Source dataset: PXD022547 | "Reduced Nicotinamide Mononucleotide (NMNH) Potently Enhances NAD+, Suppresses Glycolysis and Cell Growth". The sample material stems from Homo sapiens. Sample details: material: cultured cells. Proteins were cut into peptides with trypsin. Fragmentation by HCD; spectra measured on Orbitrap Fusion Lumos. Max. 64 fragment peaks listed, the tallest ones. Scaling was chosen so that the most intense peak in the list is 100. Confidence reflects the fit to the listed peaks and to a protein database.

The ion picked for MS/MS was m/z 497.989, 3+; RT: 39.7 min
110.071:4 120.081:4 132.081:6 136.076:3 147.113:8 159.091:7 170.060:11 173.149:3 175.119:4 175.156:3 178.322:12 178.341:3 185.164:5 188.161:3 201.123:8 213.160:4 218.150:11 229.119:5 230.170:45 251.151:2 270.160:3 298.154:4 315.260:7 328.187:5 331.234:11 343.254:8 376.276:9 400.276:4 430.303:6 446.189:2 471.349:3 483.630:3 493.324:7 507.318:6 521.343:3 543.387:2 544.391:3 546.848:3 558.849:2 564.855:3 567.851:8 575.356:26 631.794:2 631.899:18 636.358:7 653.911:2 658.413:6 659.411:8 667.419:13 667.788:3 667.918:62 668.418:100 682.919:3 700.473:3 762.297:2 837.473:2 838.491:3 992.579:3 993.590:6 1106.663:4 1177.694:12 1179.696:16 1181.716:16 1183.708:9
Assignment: (tmt)-LGVK(tmt)EMK(tmt)
Estimated confidence: fairly confident, 90%
Modified residues: a TMT 6/10/11-plex tag on the N-terminus, a TMT 6/10/11-plex tag on K4 and a TMT 6/10/11-plex tag on K7
Formula: C59[13C]12H125N12[15N]3O16S
Share of listed intensity explained: 22%
Bonds covered: 5 of 6
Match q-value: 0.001
From protein: Charged multivesicular body protein 5 (CHMP5, Q9NZZ3)
Position in protein: 111-117
Annotated peaks: 230.170 is intact tag, 315.260 is a1, 343.254 is b1, 376.276 is y1, 400.276 is b2, 471.349 is a3, 493.324 is b5++, 507.318 is y2, 546.848 is y5++, 558.849 is b6++, 575.356 is y6++, 636.358 is y3